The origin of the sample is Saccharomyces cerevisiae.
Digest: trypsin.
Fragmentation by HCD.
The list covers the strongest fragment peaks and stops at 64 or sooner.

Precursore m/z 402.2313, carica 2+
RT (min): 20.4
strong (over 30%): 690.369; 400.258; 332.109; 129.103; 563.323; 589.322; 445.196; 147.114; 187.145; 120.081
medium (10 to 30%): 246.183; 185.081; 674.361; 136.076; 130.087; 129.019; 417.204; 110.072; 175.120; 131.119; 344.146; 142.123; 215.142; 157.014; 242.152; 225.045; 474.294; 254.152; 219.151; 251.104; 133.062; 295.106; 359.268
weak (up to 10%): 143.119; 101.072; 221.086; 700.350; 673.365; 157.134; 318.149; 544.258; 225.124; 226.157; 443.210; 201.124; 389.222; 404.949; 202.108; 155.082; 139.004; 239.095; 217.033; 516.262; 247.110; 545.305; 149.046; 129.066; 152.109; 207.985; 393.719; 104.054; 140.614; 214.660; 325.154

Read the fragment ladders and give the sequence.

The neutral mass of the precursor (m/z 402.2313, 2+) is 802.448 Da.

y series (read from the C-terminus; start 19.018, water plus a proton):
y1 147.114: +128.096 = K
y2 246.183: +99.069 = V
y3 359.268: +113.085 = L/I
y4 474.294: +115.026 = D
y5 589.322: +115.028 = D
y6 690.369: +101.047 = T
Remainder from the last y ion to MH+: 113.09 = L/I

The b series is read from the N-terminus and starts from a proton (1.007):
b2 215.142: +214.135 = a gap (could be L/I + T, in either order)
b4 445.196: +230.054 = a gap consistent with D + D
MH+ less water exceeds the last b ion by 340.25, corresponding to a gap, not read here

The peptide that matches is ITDDLVK, with a calculated mass of 802.444 Da. These steps cannot tell L from I.

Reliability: 99%
Interpreted peaks:
147.114	y1
246.183	y2
359.268	y3
474.294	y4
589.322	y5
690.369	y6
215.142	b2
445.196	b4
129.103	y1-18
130.087	y1-17
187.145	a2
393.719	p-17^2
332.109	int. TDD
344.146	int. DDL